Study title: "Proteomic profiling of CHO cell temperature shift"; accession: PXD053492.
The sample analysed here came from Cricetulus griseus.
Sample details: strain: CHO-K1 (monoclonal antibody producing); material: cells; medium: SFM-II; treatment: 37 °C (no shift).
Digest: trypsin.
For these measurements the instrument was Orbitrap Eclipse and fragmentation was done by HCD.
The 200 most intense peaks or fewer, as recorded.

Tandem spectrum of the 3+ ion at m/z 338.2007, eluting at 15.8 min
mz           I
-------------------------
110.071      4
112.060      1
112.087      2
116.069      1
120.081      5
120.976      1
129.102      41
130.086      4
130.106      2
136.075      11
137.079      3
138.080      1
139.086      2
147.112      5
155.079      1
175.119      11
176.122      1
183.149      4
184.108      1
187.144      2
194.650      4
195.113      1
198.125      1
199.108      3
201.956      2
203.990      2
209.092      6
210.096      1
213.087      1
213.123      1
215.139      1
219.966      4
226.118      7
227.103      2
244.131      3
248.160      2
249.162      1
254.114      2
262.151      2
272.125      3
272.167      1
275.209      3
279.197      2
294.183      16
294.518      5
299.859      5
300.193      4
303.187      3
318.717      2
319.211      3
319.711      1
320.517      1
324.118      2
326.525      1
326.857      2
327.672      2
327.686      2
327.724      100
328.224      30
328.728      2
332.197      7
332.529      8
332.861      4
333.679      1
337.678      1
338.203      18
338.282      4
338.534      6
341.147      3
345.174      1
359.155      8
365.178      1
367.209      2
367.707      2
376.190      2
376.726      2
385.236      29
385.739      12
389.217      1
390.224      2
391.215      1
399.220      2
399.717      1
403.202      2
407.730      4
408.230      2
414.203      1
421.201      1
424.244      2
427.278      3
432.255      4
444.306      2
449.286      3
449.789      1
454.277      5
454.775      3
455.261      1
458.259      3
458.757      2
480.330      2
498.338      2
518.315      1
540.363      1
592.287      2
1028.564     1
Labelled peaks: 175.119 y1, 444.306 y3, 279.197 y4(2+), 327.724 y5(2+), 385.236 y6(2+), 449.286 y7(2+), 299.859 y7(3+), 244.131 b2, 359.155 b3, 427.278 y3-NH3, 540.363 y4-NH3, 319.211 y5-NH3(2+), 376.726 y6-NH3(2+), 226.118 b2-H2O, 227.103 b2-NH3, 341.147 b3-H2O, 332.197 p-H2O(3+), 332.529 p-NH3(3+), 338.203 p(3+), 213.087 int DP, 480.330 int PILR, 112.087 imm. R-NH3, 176.122 y1 13C, 300.193 y7(3+) 13C, 319.711 y5-NH3(2+) 13C, 328.224 y5(2+) 13C, 328.728 y5(2+) 13C2, 332.861 p-NH3(3+) 13C, 338.534 p(3+) 13C, 385.739 y6(2+) 13C, 449.789 y7(2+) 13C
Putative peptide: DKDPILRR, 0.99
Molecular formula: C43H77N15O13
Calculated mass: 1011.5825 Da
Mass error: -2.2 ppm
Intensity explained: 56%
Bond coverage: 6 of 7
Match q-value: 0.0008
Observed mass: 1011.580 Da